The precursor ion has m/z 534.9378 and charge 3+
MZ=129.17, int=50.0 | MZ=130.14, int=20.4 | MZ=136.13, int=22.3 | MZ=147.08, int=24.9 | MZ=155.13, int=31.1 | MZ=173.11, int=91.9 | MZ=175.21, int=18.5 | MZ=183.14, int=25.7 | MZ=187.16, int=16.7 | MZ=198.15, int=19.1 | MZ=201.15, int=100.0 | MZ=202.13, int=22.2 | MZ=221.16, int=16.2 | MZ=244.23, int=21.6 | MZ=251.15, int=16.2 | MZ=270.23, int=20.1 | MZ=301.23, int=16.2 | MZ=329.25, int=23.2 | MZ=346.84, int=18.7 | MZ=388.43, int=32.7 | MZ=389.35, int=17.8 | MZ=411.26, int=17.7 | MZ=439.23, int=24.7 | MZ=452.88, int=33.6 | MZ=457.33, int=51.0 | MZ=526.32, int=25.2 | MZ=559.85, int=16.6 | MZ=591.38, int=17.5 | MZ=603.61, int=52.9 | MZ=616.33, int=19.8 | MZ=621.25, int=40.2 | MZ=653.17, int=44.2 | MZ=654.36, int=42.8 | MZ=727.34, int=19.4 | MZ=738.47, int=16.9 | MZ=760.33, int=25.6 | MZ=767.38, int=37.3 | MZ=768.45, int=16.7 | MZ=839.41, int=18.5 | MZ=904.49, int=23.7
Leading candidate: AEVSTIHLQS(ph)PGRK - 99%
PTMs: phosphorylation on S10
Monoisotopic mass: 1601.7927 Da
Precursor error: -0.7 ppm
Share of listed intensity explained: 50%
Bonds covered: 4 of 13
Protein match: Synemin (Synm, Q70IV5)
Protein's organism: Mus musculus
Observed mass: 1601.792 Da
Annotated peaks: b_2 = 201.15, a_2 = 173.11, y_11-H3PO4++ = 603.61, y_4 = 457.33, y_1-H2O = 129.17, y_12-H3PO4++ = 653.17, y_8-H3PO4++ = 452.88, b_2-H2O = 183.14, y_5-H3PO4 = 526.32, y_1 = 147.08, y_4-H2O = 439.23, y_8-H3PO4 = 904.49, b_7 = 738.47, y_10-H3PO4++ = 559.85

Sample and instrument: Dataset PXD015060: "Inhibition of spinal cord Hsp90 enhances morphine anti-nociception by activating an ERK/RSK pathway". The analysed material came from Mus musculus. Experimental condition: material: spinal cord lysate; extract: SDS-PAGE gel slice, in-gel trypsin digest. The measurements were made on Orbitrap Fusion Lumos. Fragment masses are of low resolution, good to about 0.5 m/z.